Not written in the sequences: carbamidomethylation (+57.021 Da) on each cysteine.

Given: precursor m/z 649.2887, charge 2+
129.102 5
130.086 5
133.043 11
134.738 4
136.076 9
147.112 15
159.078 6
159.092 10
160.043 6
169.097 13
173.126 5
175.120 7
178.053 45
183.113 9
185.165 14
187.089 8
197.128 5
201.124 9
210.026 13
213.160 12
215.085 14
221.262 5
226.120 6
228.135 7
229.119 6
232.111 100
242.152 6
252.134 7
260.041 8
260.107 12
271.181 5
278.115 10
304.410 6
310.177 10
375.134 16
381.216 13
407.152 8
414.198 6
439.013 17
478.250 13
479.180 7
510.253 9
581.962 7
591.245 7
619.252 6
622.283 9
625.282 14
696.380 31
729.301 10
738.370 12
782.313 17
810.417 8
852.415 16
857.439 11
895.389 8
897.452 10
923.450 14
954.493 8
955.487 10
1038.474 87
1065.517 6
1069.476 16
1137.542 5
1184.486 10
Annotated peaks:
232.11 → a2
1038.47 → y9
852.42 → y7
375.13 → b3
147.11 → y1
625.28 → y5
923.45 → y8
381.22 → y3
260.11 → b2
738.37 → y6
133.04 → a1
310.18 → y2
510.25 → y4
201.12 → internal ID-28
136.08 → immonium Y
479.18 → internal DEAY
228.14 → internal NI
414.20 → internal DANI
229.12 → internal ID
1137.54 → y10
129.10 → y1-18
130.09 → y1-17
Candidate: CVDANIDEAYK (99%)
Modifications: only the fixed ones
Molecular formula: C54H84N14O21S
Monoisotopic mass: 1296.5656 Da
Precursor error: -2.1 ppm
Bonds covered: 10 of 10
Source protein: Replication factor C subunit 2 (Rfc2, Q9WUK4)
Organism: Mus musculus
Measured neutral mass: 1296.563 Da
Cleavage: one end was not made by the enzyme

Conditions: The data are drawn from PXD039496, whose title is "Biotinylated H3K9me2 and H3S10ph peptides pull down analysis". Taxon: Mus musculus. Conditions of this sample: strain: EGFP-SSC cell line; material: spermatogonial stem cell lysate; time: 48 h differentiation co-culture; extract: biotin-streptavidin peptide pull-down, on-bead digest. Proteins were cut into peptides with trypsin. The mass spectrometer used for acquisition was Orbitrap Fusion Lumos. Peaks come from MaxQuant's processed lists, in which most multiply charged fragments are given as 1+.